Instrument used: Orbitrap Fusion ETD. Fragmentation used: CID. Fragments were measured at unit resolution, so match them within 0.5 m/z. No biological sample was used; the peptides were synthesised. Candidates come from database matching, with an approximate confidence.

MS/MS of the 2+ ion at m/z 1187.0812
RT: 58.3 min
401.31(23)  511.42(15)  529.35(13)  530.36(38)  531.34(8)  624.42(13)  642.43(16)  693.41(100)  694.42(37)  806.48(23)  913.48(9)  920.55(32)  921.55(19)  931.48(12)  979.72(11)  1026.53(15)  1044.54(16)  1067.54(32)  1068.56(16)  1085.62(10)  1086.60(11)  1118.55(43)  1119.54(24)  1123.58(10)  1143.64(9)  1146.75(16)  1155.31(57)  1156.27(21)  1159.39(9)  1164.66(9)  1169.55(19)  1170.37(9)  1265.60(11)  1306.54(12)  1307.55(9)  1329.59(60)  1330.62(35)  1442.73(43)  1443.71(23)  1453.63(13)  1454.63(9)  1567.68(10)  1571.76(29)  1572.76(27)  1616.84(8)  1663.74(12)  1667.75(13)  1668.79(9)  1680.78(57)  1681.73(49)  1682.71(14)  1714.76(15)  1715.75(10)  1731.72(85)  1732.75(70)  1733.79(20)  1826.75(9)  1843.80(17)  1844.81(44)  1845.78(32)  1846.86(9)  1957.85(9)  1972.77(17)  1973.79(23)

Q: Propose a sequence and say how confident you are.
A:
* SGSLALIC(cam)ELM(ox)DM(ox)NIYELIR (confidence 0.99)

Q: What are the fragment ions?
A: y3 = 401.31, b6-H2O = 511.42, b6 = 529.35, y4 = 530.36, y4 iso1 = 531.34, b7-H2O = 624.42, b7 = 642.43, y5 = 693.41, y5 iso1 = 694.42, y6 = 806.48, b9-H2O = 913.48, y7 = 920.55, y7 iso1 = 921.55, b9 = 931.48, y15++ = 979.72, b10-H2O = 1026.53, b10 = 1044.54, y8 = 1067.54, y8 iso1 = 1068.56, y19++ = 1143.64, y9-H2O = 1164.66, b12 = 1306.54, b12 iso1 = 1307.55, y10 = 1329.59, y10 iso1 = 1330.62, y11 = 1442.73, y11 iso1 = 1443.71, b13 = 1453.63, b13 iso1 = 1454.63, b14 = 1567.68, y12 = 1571.76, y12 iso1 = 1572.76, b15-NH3 = 1663.74, b15 = 1680.78, b15 iso1 = 1681.73, y13-NH3 = 1714.76, y13-NH3 iso1 = 1715.75, y13 = 1731.72, y13 iso1 = 1732.75, b16 = 1843.80, y14 = 1844.81, y14 iso1 = 1845.78, y15 = 1957.85, b17 = 1972.77, b17 iso1 = 1973.79

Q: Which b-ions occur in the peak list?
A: b6, b7, b9, b10, b12, b13, b14, b15, b16 and b17.

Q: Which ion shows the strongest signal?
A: The peak at m/z 693.41 is assigned to y5, which represents the last 5 residues (YELIR), charge 1+.

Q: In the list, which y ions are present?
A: y3, y4, y5, y6, y7, y8, y10, y11, y12, y13, y14, y15 and y19.